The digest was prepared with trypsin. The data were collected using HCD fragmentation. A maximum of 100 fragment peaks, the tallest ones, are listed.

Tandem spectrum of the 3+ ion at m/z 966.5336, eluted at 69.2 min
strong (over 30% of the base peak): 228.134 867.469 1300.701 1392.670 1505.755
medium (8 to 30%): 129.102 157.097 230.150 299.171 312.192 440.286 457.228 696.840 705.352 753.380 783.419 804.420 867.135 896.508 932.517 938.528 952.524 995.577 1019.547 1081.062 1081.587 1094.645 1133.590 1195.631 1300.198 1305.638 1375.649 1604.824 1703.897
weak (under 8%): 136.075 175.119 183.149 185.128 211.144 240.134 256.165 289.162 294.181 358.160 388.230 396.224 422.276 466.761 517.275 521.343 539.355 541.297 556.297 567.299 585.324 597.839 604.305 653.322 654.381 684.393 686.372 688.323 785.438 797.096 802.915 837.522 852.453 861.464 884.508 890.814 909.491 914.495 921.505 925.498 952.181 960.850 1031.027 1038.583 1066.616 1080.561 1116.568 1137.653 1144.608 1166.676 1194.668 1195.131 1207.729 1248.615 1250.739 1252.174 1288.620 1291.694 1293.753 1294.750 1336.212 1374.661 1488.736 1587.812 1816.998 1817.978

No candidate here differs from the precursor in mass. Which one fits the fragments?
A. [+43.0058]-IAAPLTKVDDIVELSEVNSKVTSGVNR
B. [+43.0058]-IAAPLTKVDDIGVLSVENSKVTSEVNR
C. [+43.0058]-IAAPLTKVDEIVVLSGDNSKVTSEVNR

Pick C, [+43.0058]-IAAPLTKVDEIVVLSGDNSKVTSEVNR. Matched b and y fragment ions: 14 for A, 22 for B and 37 for C.

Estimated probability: 99%
Labelled peaks: {"y1": 175.12, "y2": 289.16, "y3": 388.23, "y4": 517.28, "y5": 604.31, "y6": 705.35, "y7": 804.42, "y8": 932.52, "y8^2": 466.76, "y9": 1019.55, "y10": 1133.59, "y10^2": 567.30, "y11": 1248.62, "y12": 1305.64, "y12^2": 653.32, "y13": 1392.67, "y13^2": 696.84, "y14": 1505.76, "y14^2": 753.38, "y15": 1604.82, "y15^2": 802.92, "y16": 1703.90, "y16^2": 852.45, "y19^2": 1031.03, "y20^2": 1080.56, "y21^2": 1144.61, "y22^2": 1195.13, "y24^2": 1300.20, "y24^3": 867.14, "y25^3": 890.81, "y26^3": 914.50, "b1": 157.10, "b2": 228.13, "b3": 299.17, "b4": 396.22, "b8": 837.52, "b10": 1081.59, "b10^2": 541.30, "b11": 1194.67, "b11^2": 597.84, "y6-NH3": 688.32, "y10-NH3": 1116.57, "y12-NH3": 1288.62, "y13-H2O": 1374.66, "y13-NH3": 1375.65, "y14-NH3": 1488.74, "y24-NH3^2": 1291.69, "a1": 129.10, "a11": 1166.68, "parent-NH3^3": 960.85, "int PL-CO": 183.15, "int PL": 211.14, "int TK": 230.15, "int AAP": 240.13, "int PLT-H2O": 294.18, "int PLT": 312.19, "int DEI": 358.16, "int PLTK": 440.29, "int VDEI": 457.23, "int PLTKV": 539.36, "int PLTKVD": 654.38, "y24^3 iso1": 867.47, "y20^2 iso1": 1081.06, "y22^2 iso1": 1195.63, "y24^2 iso1": 1300.70}